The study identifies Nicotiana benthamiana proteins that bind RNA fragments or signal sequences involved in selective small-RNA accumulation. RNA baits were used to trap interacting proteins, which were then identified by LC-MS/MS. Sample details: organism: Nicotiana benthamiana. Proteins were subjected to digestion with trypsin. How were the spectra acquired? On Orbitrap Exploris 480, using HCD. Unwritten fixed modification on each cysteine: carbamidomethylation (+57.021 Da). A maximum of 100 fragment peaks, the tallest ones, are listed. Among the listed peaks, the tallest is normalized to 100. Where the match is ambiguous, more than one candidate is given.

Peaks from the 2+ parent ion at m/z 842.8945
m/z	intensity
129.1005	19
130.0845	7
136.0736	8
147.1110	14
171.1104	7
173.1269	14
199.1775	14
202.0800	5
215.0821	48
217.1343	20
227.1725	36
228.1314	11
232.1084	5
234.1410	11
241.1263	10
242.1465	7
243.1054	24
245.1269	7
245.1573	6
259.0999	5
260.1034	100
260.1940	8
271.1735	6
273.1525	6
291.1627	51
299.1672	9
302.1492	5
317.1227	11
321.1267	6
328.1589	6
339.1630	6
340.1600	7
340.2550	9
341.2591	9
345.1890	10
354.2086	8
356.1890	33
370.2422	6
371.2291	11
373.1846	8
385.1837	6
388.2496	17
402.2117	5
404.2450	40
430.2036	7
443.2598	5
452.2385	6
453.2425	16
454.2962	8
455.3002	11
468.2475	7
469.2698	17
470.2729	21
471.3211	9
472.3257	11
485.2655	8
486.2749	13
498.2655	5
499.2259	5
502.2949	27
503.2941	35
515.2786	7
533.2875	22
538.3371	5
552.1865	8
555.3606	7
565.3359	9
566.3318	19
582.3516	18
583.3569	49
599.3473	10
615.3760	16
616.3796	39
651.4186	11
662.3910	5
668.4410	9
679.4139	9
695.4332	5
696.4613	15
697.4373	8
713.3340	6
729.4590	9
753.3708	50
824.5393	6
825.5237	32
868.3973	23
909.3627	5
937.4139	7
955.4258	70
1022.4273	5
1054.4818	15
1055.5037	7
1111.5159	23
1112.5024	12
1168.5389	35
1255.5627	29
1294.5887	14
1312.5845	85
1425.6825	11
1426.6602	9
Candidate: GAMLGSGGVSDGYEIGSK
Posterior probability: 99%
Next best: none close
PTMs: none
Formula: C70H113N19O27S
Theoretical neutral mass: 1683.7774 Da
Mass error: -1.8 ppm
Backbone bonds with an ion: 14 of 17
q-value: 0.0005
Residues whose order the peaks leave open: G1-M3, G12-Y13
Identified fragments:
m/z 129.10: y1-H2O
m/z 130.08: y1-NH3
m/z 136.07: immonium Y
m/z 147.11: y1
m/z 171.11: int LG
m/z 202.08: int GSG
m/z 217.13: int ML-CO
m/z 232.11: a3
m/z 234.14: y2
m/z 245.13: int ML
m/z 259.10: int GSGG
m/z 260.10: b3
m/z 273.15: y3-H2O
m/z 291.16: y3
m/z 302.15: int MLG
m/z 345.19: a4
m/z 373.18: b4
m/z 402.21: a5
m/z 404.25: y4
m/z 430.20: b5
m/z 499.23: b6-H2O
m/z 515.28: y5-H2O
m/z 533.29: y5
m/z 713.33: y15^2+
m/z 753.37: y7
m/z 868.40: y8
m/z 937.41: y9-H2O
m/z 955.43: y9
m/z 1054.48: y10
m/z 1111.52: y11
m/z 1168.54: y12
m/z 1255.56: y13
m/z 1294.59: y14-H2O
m/z 1312.58: y14
m/z 1425.68: y15